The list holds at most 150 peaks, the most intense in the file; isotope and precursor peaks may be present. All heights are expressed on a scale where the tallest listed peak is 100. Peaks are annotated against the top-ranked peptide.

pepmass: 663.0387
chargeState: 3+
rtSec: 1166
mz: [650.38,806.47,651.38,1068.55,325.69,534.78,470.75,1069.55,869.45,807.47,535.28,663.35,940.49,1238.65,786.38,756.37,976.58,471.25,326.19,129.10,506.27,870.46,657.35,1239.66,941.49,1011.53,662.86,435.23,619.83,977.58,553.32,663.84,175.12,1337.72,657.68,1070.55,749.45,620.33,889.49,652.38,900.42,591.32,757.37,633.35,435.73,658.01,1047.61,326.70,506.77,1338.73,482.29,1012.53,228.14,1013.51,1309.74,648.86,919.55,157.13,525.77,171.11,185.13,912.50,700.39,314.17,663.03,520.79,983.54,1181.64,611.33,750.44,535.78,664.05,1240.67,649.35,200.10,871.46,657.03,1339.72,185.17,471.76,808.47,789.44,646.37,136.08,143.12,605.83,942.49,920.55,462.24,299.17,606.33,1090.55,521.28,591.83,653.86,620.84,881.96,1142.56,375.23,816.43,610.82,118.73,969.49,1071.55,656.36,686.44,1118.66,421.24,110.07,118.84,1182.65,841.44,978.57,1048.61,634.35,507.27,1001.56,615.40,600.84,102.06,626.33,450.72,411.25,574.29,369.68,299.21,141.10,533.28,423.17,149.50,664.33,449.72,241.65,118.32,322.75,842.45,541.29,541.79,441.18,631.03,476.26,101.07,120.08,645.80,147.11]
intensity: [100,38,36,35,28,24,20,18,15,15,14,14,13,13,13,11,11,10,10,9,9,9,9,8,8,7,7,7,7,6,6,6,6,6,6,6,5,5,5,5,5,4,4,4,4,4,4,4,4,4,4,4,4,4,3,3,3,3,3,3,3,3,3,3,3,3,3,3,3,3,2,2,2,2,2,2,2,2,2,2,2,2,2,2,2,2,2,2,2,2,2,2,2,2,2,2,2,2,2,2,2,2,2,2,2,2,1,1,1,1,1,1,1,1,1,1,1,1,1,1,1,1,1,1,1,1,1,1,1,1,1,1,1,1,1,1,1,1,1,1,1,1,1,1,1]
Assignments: 101.07: Imm-Q, 102.06: Imm-E, 110.07: Imm-H, 143.12: internal GL-CO, 171.11: internal GL, 175.12: y1, 200.10: internal AAG, 228.14: internal GLG, 241.65: y4++, 299.17: internal AGLG, 325.69: y6++, 326.19: y6++ M+1, 326.70: y6++ M+2, 369.68: b7-H2O++, 375.23: y7++, 411.25: y3, 435.23: b8++, 435.73: b8++ M+1, 470.75: b9++, 471.25: b9++ M+1, 471.76: b9++ M+2, 476.26: internal PAAHV, 482.29: y4, 506.27: b10++, 506.77: b10++ M+1, 507.27: b10++ M+2, 525.77: b11-H2O++, 534.78: b11++, 535.28: b11++ M+1, 535.78: b11++ M+2, 553.32: y5, 591.32: b12++, 610.82: b13-H2O++, 619.83: b13++, 620.33: b13++ M+1, 633.35: y6-NH3, 634.35: y6-NH3 M+1, 650.38: y6, 651.38: y6 M+1, 652.38: y6 M+2, 657.03: parent-H2O+++, 663.03: parent+++, 749.45: y7, 750.44: y7 M+1, 756.37: b7, 757.37: b7 M+1, 789.44: y8-NH3, 806.47: y8, 807.47: y8 M+1, 808.47: y8 M+2, 869.45: b8, 870.46: b8 M+1, 871.46: b8 M+2, 919.55: y9, 920.55: y9 M+1, 940.49: b9, 941.49: b9 M+1, 942.49: b9 M+2, 976.58: y10, 977.58: y10 M+1, 1011.53: b10, 1012.53: b10 M+1, 1047.61: y11, 1048.61: y11 M+1, 1068.55: b11, 1069.55: b11 M+1, 1070.55: b11 M+2, 1071.55: b11 M+3, 1118.66: y12, 1181.64: b12, 1238.65: b13, 1239.66: b13 M+1, 1240.67: b13 M+2, 1309.74: a14, 1337.72: b14, 1338.73: b14 M+1
Possible sequences:
  RPQTESGLAAGLGVPAAHVR	99%
Theoretical neutral mass: 1986.0759 Da; Mass error: +9.2 ppm; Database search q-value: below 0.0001; Protein match: Radical SAM protein (C3Y92_07695, A0A4P6HJ54); Measured neutral mass: 1986.094 Da; Stretches of unproven order: R1-G7, H18-V19
Looks chimeric with: ALELNPDQAEAR (2+, m/z 663.84): 185.13: b2, 314.17: b3, 786.38: y7, 900.42: y8, 1013.51: y9

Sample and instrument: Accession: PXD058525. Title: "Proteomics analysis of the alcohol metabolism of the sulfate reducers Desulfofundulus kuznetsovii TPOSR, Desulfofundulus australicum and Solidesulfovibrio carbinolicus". Experimental condition: material: cells; genotype: wild type; treatment: electron donor: ethanol; dose: 20 mM; medium: sulfate basal medium with cobalt and vitamin B12; time: mid-exponential phase. Peptides were produced with trypsin as the protease. MS/MS on Orbitrap Exploris 480, fragmentation by HCD.